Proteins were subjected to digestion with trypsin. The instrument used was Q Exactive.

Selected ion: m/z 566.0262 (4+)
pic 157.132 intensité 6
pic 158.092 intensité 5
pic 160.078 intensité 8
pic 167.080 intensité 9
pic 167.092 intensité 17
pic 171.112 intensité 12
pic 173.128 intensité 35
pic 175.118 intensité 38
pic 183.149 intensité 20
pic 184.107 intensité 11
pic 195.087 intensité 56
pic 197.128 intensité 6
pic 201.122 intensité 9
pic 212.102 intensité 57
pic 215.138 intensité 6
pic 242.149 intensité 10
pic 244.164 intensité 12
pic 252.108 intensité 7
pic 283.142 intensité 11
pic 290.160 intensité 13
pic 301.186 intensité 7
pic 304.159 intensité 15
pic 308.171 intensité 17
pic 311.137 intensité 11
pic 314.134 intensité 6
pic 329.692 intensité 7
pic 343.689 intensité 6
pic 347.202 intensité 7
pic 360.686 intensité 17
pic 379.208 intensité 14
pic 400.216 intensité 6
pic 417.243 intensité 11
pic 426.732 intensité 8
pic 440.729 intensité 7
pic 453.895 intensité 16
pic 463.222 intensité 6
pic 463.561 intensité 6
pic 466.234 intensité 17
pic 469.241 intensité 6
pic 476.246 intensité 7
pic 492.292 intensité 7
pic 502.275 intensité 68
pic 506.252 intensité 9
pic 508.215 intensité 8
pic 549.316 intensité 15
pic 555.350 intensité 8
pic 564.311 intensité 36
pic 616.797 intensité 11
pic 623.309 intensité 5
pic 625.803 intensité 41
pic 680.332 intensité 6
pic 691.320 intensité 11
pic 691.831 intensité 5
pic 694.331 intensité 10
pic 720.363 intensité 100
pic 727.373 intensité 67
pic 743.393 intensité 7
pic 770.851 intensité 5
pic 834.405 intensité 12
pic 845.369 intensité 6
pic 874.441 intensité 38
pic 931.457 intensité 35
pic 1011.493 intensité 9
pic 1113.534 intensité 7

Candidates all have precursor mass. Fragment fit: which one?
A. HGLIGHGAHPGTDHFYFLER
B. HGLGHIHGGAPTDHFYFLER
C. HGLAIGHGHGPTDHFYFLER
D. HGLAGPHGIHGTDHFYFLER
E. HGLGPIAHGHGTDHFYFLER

HGLAIGHGHGPTDHFYFLER (C).

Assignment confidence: high, 99%
Annotation:
| m/z | ion |
|---|---|
| 175.118 | y(1) |
| 304.159 | y(2) |
| 417.243 | y(3) |
| 564.311 | y(4) |
| 727.373 | y(5) |
| 874.441 | y(6) |
| 1011.493 | y(7) |
| 506.252 | y(7)²⁺ |
| 691.320 | y(11)²⁺ |
| 195.087 | b(2) |
| 308.171 | b(3) |
| 379.208 | b(4) |
| 492.292 | b(5) |
| 549.316 | b(6) |
| 343.689 | b(7)²⁺ |
| 743.393 | b(8) |
| 440.729 | b(9)²⁺ |
| 469.241 | b(10)²⁺ |
| 625.803 | b(13)²⁺ |
| 694.331 | b(14)²⁺ |
| 463.222 | b(14)³⁺ |
| 158.092 | y(1)-NH3 |
| 400.216 | y(3)-NH3 |
| 290.160 | b(3)-H2O |
| 616.797 | b(13)-H2O²⁺ |
| 167.092 | a(2) |
| 171.112 | int GL |
| 242.149 | int GLA |
| 252.108 | int GHG |
| 283.142 | int FY-CO |
| 311.137 | int FY |
| 314.134 | int PTD |
Likely co-fragmented peptide: SLPNPFEATR (2+, m/z 566.29): b(2) 201.122, y(3) 347.202, y(4) 476.246, y(5) 623.309, y(6) 720.363, y(7) 834.405, y(8) 931.457